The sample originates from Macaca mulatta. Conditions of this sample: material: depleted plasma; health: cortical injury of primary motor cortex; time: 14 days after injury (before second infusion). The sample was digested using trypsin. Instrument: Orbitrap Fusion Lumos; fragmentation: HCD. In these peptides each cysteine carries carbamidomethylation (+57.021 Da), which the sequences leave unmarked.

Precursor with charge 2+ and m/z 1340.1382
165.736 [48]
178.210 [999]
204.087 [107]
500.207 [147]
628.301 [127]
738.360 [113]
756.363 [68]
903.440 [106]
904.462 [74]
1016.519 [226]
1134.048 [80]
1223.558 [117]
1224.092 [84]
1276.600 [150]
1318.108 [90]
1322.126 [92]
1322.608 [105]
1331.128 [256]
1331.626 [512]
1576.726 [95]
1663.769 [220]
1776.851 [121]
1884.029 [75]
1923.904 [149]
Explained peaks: 1331.626 is precursor-NH3^2 | 1331.128 is precursor-H2O^2 | 1016.519 is b9 | 1663.769 is y15 | 1923.904 is y17 | 500.207 is b5 | 628.301 is b6 | 1776.851 is y16 | 1223.558 is b22^2 | 738.360 is b7-H2O | 903.440 is b8 | 1576.726 is y14 | 1134.048 is y20^2 | 756.363 is b7
Rank 1: TSSHSKQFISSTAYNREGSTFESK
Certainty: highly likely
PTMs: none
Matched intensity: 56%